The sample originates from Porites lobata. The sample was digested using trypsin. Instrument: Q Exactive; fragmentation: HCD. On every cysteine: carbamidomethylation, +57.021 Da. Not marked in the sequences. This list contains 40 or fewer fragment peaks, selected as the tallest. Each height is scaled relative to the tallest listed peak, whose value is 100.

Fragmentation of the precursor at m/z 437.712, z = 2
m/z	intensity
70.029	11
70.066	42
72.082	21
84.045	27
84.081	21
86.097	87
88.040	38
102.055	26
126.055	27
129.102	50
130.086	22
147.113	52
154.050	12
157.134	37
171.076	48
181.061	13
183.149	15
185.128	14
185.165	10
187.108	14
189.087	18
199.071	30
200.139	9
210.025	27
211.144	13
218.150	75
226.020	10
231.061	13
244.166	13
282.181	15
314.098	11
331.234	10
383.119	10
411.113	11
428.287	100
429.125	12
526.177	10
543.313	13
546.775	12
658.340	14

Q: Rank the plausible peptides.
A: ESDDPLAK
Conf.: firm, 99%

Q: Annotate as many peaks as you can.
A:
y1	147.113
y2	218.150
y3	331.234
y4	428.287
y5	543.313
y6	658.340
y1-H2O	129.102
y1-NH3	130.086
y2-H2O	200.139
b2-H2O	199.071
b3-H2O	314.098
b4-H2O	429.125
b5-H2O	526.177
a1	102.055
a2	189.087
int(LA-CO)	157.134
int(PL-CO)	183.149
int(LA)	185.128
int(PL)	211.144
int(DD)	231.061
int(PLA)	282.181
immonium P	70.066
immonium E-H2O	84.045
immonium K-NH3	84.081
immonium L/I	86.097
immonium D	88.040

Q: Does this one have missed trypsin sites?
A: There are none.

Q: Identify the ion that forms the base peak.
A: Assignment for m/z 428.287: y4, i.e. the last 4 residues (PLAK), charge 1+.

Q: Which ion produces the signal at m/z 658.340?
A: The signal at m/z 658.340 is annotated y6: the last 6 residues (DDPLAK), charge 1+.

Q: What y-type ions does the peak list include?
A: y1, y2, y3, y4, y5 and y6.